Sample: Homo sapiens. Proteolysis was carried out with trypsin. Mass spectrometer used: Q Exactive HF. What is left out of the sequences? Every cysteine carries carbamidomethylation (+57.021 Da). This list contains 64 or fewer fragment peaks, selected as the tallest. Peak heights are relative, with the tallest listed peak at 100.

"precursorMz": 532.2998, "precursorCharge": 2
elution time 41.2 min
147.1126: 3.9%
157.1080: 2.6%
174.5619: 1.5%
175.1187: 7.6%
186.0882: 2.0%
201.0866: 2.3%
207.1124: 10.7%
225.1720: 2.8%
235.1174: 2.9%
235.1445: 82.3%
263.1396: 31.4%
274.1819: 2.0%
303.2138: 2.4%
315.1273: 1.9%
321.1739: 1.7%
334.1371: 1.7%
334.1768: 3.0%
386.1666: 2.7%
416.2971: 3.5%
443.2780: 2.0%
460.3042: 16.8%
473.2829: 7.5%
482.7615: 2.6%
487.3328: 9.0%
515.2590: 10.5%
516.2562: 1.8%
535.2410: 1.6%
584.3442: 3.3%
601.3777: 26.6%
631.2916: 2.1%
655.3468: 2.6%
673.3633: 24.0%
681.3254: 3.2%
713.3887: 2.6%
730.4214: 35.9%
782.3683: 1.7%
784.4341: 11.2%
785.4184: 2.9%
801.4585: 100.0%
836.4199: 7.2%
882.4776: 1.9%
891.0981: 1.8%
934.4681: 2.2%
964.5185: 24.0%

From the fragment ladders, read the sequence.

The precursor ion at m/z 532.2998 carries charge 2+, so its neutral mass is 1062.585 Da.

y ladder as read from the C-terminus, with water plus a proton (19.018) as the base:
y1 147.1126: +128.0948 = K
y2 303.2138: +156.1012 = R
y3 416.2971: +113.0833 = L/I
y4 487.3328: +71.0357 = A
y5 601.3777: +114.0449 = N
y6 730.4214: +129.0437 = E
y7 801.4585: +71.0371 = A
y8 964.5185: +163.0600 = Y
Gap between the last y ion and the whole peptide (MH+): 99.07 = V

b series | from N-terminus | start H+ (1.007):
b2 263.1396: +262.1323 = a gap that could be V + Y
b3 334.1768: +71.0372 = A

Spectrum assigned to VYAENAIRK (calc. 1062.582 Da). Caveat: nothing in these steps tells L from I.

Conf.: near certain
Peak labels:
147.1126 → y1
303.2138 → y2
416.2971 → y3
487.3328 → y4
601.3777 → y5
730.4214 → y6
801.4585 → y7
964.5185 → y8
482.7615 → y8(2+)
263.1396 → b2
334.1768 → b3
584.3442 → y5-NH3
713.3887 → y6-NH3
784.4341 → y7-NH3
235.1445 → a2
186.0882 → int NA
201.0866 → int AE
315.1273 → int AEN
386.1666 → int AENA